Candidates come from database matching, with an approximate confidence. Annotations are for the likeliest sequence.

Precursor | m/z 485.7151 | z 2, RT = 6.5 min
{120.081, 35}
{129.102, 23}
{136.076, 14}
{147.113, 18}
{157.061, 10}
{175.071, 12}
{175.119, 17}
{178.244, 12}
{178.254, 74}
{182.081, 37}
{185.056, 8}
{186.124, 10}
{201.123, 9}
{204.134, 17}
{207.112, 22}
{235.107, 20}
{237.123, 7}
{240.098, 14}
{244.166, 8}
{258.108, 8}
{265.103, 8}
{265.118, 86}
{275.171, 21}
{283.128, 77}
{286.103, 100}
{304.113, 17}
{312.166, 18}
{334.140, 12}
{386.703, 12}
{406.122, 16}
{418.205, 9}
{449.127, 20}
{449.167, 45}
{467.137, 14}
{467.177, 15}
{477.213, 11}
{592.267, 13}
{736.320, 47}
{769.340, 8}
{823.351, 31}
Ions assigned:
- y1 +R, 175.119
- y4 +GAD, 418.205
- y6 +SS, 592.267
- y8 +GS, 736.320
- y9 +S, 823.351
- b2 +FS, 235.107
- a2, 207.112
- immonium F, 120.081
Sequence: FSGSSSGADR (0.99)
Elemental formula: C38H59N13O17
Precursor mass error: +0.5 ppm
Share of listed intensity explained: 20%
From protein: Immunoglobulin lambda variable 4-60 (IGLV4-60, A0A075B6I1)
Protein's organism: Homo sapiens
Neutral mass: 969.416 Da
Order taken from the database: G3-S4, G7-D9

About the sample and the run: Sample: Homo sapiens. Sample details: run type: pooled QC. Protein cleavage by trypsin. The instrument in this experiment was Orbitrap Fusion Lumos; ions were fragmented by HCD.